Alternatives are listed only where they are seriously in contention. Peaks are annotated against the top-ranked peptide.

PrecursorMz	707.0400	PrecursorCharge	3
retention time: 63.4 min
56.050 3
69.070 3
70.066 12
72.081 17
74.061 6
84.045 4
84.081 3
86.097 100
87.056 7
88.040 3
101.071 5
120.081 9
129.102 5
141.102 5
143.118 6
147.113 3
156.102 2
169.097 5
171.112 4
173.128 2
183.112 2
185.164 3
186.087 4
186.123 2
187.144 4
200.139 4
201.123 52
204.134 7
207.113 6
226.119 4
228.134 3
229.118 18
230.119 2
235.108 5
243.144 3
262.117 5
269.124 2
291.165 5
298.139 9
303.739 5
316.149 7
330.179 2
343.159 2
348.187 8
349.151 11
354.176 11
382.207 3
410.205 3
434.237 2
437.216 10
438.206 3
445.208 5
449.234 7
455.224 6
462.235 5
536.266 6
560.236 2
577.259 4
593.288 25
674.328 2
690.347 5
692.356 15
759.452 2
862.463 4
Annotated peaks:
immonium P	70.066
immonium V	72.081
y1 2+	74.061
immonium Q-NH3	84.045
immonium K-NH3	84.081
immonium L/I	86.097
immonium N	87.056
a1	88.040
immonium Q	101.071
immonium F	120.081
y1-H2O	129.102
int PA-CO	141.102
int LG-CO	143.118
y1	147.113
int PA	169.097
int LG	171.112
int GQ	186.087
y2-H2O	186.123
int NL-CO	200.139
a2	201.123
y2	204.134
int SF-CO	207.113
int PAG	226.119
int NL	228.134
b2	229.118
b2 13C	230.119
int SF	235.108
int FN	262.117
y3	291.165
b3-H2O	298.139
b3	316.149
y4-H2O	330.179
y4	348.187
int SFN	349.151
int PAGQ	354.176
b4-H2O	445.208
y5	449.234
int PAGQT	455.224
int ISFN	462.235
y6	536.266
b5-NH3	560.236
b5	577.259
y7	593.288
b6	690.347
y8	692.356
y10	862.463
Call: DISFNLPAGQTLGIVGSTGSGK 0.99
PTMs: none
Formula: C92H151N25O32
Calculated mass: 2118.0957 Da
Precursor mass error: +1.2 ppm
Share of listed intensity explained: 89%
Cleavages seen: 13 of 21
Measured neutral mass: 2118.098 Da

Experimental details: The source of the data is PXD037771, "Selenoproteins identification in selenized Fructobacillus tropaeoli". Organism(s): Fructobacillus tropaeoli. Sample details: strain: CRL 2034; material: cell-free extract; medium: MRSf; time: 24 h growth; extract: size-exclusion chromatography selenium peak fraction, trypsin digest. The enzyme used for digestion was trypsin. Precursors were fragmented using HCD; instrument: Q Exactive HF.